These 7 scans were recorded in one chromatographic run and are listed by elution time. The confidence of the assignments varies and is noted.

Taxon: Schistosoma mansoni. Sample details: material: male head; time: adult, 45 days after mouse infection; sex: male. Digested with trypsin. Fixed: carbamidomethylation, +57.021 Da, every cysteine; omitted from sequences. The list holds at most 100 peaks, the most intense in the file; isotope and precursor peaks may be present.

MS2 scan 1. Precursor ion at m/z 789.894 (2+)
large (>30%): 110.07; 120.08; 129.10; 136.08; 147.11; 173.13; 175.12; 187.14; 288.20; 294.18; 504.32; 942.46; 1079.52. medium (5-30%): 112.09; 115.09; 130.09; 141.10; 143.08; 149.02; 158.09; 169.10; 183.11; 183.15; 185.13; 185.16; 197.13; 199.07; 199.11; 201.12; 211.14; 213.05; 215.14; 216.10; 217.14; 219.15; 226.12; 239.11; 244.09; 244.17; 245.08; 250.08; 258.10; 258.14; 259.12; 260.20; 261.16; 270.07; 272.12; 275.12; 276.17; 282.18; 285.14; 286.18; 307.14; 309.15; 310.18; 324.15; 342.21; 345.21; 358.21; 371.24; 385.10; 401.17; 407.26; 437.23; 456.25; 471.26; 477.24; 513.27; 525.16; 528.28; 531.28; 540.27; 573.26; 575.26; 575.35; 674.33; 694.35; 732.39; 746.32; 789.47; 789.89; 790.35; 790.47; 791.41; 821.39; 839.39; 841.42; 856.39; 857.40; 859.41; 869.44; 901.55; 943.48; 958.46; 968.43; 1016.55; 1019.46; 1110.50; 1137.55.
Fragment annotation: 147.11 = y1 +K | 260.20 = y2 +I | 732.39 = y7 | 869.44 = y8 +H | 215.14 = b2 +TL | 286.18 = b3 +A | 129.10 = y1-18 | 130.09 = y1-17 | 674.33 = y12-17^2 | 197.13 = b2-18 | 187.14 = a2 | 789.89 = prec^2 | 216.10 = ASG internal | 110.07 = imm. H | 120.08 = imm. F | 136.08 = imm. Y
Potential peptides:
1) TLANFYHASGEQIK - 90%

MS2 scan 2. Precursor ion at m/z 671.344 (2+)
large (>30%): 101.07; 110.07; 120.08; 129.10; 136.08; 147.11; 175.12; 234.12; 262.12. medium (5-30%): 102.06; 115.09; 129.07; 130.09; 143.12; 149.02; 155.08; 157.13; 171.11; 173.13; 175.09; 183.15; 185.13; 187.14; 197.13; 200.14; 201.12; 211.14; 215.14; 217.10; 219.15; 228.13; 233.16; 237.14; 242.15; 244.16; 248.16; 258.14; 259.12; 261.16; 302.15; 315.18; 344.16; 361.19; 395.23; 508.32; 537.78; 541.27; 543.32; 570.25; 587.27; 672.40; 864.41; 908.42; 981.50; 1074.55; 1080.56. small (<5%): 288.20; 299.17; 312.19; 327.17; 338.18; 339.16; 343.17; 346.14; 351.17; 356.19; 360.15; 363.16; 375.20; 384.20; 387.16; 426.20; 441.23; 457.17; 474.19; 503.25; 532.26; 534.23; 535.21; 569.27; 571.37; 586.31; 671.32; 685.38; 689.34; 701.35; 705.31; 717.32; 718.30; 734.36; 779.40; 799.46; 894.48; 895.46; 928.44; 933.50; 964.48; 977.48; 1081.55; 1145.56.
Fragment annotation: 147.11 = y1 +K | 248.16 = y2 +T | 395.23 = y3 +F | 508.32 = y4 +L | 981.50 = y9 | 1080.56 = y10 +V | 262.12 = b2 +NF | 361.19 = b3 +V | 129.10 = y1-18 | 130.09 = y1-17 | 964.48 = y9-17 | 343.17 = b3-18 | 344.16 = b3-17 | 234.12 = a2 | 346.14 = SGSN internal | 356.19 = NQL internal | 387.16 = GSNQ internal | 101.07 = imm. Q | 120.08 = imm. F
Potential peptides:
1) NFVSGSNQLFTK - 99%

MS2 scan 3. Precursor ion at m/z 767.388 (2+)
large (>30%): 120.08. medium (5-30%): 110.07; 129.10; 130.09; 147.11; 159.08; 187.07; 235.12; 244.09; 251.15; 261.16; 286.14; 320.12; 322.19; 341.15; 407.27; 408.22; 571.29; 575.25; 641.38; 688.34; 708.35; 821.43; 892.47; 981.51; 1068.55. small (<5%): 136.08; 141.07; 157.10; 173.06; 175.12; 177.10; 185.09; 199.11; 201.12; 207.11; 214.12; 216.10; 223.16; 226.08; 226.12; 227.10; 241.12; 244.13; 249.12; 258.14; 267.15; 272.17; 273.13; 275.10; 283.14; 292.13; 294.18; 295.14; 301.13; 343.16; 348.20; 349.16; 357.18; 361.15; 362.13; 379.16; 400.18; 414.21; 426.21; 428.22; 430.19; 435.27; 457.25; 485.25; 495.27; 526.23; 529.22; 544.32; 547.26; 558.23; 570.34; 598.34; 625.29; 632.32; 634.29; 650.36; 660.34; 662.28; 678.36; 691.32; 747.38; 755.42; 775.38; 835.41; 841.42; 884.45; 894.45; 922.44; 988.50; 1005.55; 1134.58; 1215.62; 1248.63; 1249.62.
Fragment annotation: 147.11 = y1 +K | 261.16 = y2 +N | 408.22 = y3 +F | 571.29 = y4 +Y | 708.35 = y5 +H | 821.43 = y6 +L | 892.47 = y7 +A | 1005.55 = y8 +L | 1248.63 = y10 +NE | 187.07 = b2 +DA | 286.14 = b3 +V | 400.18 = b4 +N | 529.22 = b5 +E | 129.10 = y1-18 | 130.09 = y1-17 | 244.13 = y2-17 | 691.32 = y5-17 | 159.08 = a2 | 258.14 = a3 | 214.12 = VN internal | 216.10 = NE-28 internal | 223.16 = LH-28 internal | 226.08 = NE-18 internal | 244.09 = NE internal | 251.15 = LH internal | 273.13 = HY-28 internal | 301.13 = HY internal | 322.19 = ALH internal | 357.18 = NEL internal | 414.21 = LHY internal | 435.27 = LALH internal | 485.25 = ALHY internal | 120.08 = imm. F | 136.08 = imm. Y
Potential peptides:
1) DAVNELALHYFNK - 99%
Probably mixed in: DGFFSPENPHLFK, 2+, precursor 767.87. Ions: 173.06 = b2 | 294.18 = y2 | 320.12 = b3 | 407.27 = y3 | 544.32 = y4 | 641.38 = y5 | 755.42 = y6 | 981.51 = y8 | 1068.55 = y9 | 1215.62 = y10

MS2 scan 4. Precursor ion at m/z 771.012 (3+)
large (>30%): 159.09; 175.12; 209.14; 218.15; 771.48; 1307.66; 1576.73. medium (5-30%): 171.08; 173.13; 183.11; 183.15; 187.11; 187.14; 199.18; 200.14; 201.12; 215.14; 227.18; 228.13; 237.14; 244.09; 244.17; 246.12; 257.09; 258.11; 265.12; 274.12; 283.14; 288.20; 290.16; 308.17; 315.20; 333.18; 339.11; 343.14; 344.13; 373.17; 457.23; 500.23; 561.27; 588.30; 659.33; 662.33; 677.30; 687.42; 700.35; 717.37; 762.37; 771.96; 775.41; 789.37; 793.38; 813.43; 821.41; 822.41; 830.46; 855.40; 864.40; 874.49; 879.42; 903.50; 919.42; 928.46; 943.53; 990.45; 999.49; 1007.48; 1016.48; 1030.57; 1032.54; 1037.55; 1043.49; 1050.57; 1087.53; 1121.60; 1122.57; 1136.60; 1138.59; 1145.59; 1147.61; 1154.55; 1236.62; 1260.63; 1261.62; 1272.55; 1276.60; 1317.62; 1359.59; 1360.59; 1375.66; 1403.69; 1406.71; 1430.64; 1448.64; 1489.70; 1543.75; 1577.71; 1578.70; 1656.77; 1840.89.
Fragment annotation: 218.15 = y2 +AK | 333.18 = y3 +D | 561.27 = y5 +PM | 717.37 = y6 +R | 830.46 = y7 +L | 943.53 = y8 +L | 1030.57 = y9 +S | 1145.59 = y10 +D | 1260.63 = y11 +D | 1375.66 = y12 +D | 1489.70 = y13 +N | 1576.73 = y14 +S | 274.12 = b2 +WS | 200.14 = y2-18 | 201.12 = y2-17 | 700.35 = y6-17 | 813.43 = y7-17 | 343.14 = b3-18 | 246.12 = a2 | 344.13 = PMD internal | 500.23 = RPMD internal | 159.09 = imm. W
Potential peptides:
1) WSSTSWSNDDDSLLRPMDAK - 99%

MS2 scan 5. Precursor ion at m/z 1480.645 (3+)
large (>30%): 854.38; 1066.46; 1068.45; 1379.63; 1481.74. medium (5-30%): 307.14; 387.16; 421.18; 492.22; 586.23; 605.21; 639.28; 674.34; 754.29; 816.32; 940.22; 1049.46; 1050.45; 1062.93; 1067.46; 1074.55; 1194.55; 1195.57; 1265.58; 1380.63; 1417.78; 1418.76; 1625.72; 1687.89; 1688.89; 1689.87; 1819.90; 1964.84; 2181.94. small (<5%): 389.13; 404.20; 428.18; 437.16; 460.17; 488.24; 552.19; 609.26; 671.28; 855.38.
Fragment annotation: 307.14 = y2 +CK | 421.18 = y3 +N | 492.22 = y4 +A | 854.38 = y7 +SQF | 1066.46 = y9 +PD | 1194.55 = y10 +K | 1265.58 = y11 +A | 1379.63 = y12 +N | 437.16 = b4 | 552.19 = b5 +D | 605.21 = b6-18 | 389.13 = SADD internal | 855.38 = y7 iso1 | 1067.46 = y9 iso1 | 1380.63 = y12 iso1
Potential peptides:
1) YSADDAQTYLPYTQNM[Oxidation]DAYLDTYNQVNAKPDSQFANCK - 60%

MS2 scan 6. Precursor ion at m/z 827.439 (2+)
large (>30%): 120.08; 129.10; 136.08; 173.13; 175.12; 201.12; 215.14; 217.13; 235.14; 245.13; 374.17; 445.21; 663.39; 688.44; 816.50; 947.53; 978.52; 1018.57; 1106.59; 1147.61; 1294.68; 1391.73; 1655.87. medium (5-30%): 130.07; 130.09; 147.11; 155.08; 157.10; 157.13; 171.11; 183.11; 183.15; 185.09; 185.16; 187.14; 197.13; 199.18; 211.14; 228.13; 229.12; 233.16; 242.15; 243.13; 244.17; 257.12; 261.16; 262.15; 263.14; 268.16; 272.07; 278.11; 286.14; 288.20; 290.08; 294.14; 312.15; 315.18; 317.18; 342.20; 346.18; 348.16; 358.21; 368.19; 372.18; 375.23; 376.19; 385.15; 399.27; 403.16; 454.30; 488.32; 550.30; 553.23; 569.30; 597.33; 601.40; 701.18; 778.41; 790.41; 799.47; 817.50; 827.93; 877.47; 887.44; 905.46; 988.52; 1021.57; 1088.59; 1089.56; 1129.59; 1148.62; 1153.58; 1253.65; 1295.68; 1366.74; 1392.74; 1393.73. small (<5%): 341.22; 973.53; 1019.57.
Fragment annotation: 175.12 = y1 +R | 262.15 = y2 +S | 375.23 = y3 +I | 488.32 = y4 +L | 601.40 = y5 +L | 688.44 = y6 +S | 816.50 = y7 +Q | 947.53 = y8 +M | 1018.57 = y9 +A | 1147.61 = y10 +E | 1294.68 = y11 +F | 1391.73 = y12 +P | 263.14 = b2 +VY | 358.21 = y3-17 | 799.47 = y7-17 | 245.13 = b2-18 | 235.14 = a2 | 348.16 = FEA internal | 374.17 = PFE internal | 445.21 = PFEA internal | 120.08 = imm. F | 136.08 = imm. Y | 817.50 = y7 iso1 | 1019.57 = y9 iso1 | 1148.62 = y10 iso1 | 1295.68 = y11 iso1 | 1392.74 = y12 iso1
Potential peptides:
1) VYPFEAMQSLLISR - 99%

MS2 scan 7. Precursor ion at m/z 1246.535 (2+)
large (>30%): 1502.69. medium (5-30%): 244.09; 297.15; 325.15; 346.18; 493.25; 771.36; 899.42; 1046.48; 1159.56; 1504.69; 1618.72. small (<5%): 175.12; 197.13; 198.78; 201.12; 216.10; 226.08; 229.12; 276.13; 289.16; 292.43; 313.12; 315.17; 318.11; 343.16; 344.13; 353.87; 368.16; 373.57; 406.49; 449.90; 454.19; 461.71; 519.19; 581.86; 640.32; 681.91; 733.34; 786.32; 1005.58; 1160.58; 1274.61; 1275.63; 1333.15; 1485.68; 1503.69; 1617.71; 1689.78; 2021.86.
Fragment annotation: 175.12 = y1 +R | 289.16 = y3 +GG | 346.18 = y4 +G | 493.25 = y5 +F | 640.32 = y6 +F | 771.36 = y7 +M | 899.42 = y8 +Q | 1046.48 = y9 +F | 1159.56 = y10 +I | 1274.61 = y11 +D | 1502.69 = y13 +PM | 1617.71 = y14 +D | 244.09 = b3 +EGG | 343.16 = b4 +V | 1485.68 = y13-17 | 226.08 = b3-18 | 325.15 = b4-18 | 454.19 = b5-18 | 216.10 = a3 | 315.17 = a4 | 201.12 = VE-28 internal | 229.12 = VE internal | 276.13 = FQ internal | 318.11 = MAD internal | 344.13 = DPM internal | 1503.69 = y13 iso1 | 1618.72 = y14 iso1
Potential peptides:
1) EGGVESGGMADPMDIFQMFFGGGR - 99%